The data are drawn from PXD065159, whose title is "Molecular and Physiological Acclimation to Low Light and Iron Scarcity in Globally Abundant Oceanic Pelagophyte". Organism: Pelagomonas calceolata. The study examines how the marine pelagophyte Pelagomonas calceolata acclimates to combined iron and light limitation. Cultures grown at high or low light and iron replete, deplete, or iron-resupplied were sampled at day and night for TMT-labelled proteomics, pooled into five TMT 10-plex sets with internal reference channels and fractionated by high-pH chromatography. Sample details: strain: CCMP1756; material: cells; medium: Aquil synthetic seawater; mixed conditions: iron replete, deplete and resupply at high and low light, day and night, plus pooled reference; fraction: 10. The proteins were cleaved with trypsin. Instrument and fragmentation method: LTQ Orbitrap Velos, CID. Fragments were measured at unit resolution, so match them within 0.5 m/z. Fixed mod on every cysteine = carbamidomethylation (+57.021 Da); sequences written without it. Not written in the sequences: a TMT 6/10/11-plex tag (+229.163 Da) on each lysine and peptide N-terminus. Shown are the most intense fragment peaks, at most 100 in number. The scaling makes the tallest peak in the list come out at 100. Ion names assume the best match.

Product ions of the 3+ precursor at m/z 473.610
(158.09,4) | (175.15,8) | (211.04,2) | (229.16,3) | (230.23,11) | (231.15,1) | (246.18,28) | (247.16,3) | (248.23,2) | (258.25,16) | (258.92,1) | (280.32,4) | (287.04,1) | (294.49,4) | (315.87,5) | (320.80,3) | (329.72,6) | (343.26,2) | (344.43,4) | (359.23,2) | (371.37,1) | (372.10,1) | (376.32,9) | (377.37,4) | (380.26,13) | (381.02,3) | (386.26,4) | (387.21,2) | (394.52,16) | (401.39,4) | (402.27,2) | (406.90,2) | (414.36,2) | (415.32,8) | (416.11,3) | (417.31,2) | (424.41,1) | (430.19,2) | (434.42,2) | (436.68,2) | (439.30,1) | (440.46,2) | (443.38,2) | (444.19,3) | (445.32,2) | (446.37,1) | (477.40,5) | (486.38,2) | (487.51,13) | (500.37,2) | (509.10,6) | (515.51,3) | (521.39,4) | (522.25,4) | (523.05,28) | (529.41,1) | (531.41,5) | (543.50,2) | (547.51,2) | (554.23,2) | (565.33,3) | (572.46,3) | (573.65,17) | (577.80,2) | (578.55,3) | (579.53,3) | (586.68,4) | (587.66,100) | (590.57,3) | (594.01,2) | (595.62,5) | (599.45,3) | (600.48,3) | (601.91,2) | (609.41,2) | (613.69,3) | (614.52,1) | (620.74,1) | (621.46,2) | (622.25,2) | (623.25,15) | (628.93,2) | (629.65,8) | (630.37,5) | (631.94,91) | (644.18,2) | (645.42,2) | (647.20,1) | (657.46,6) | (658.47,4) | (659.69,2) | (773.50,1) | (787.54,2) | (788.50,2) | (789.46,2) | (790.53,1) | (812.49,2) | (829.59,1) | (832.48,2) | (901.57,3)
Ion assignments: 175.15 (y1+); 246.18 (y2+); 394.52 (b3++); 487.51 (b4++); 523.05 (b5++); 587.66 (b6++); 623.25 (b7++)
Suggested sequence: KAEWAEAR, high, 98%
Chemical formula: C58[13C]8H105N15[15N]2O17
Theoretical neutral mass: 1417.8083 Da
Explained intensity: 35%
Bond coverage: 5 of 7
Protein: ABC transporter domain-containing protein (PECAL_6P05900, A0A8J2T110)
Protein's organism: Pelagomonas calceolata
Neutral mass: 1417.808 Da
Residues the ladder does not order: K1-E3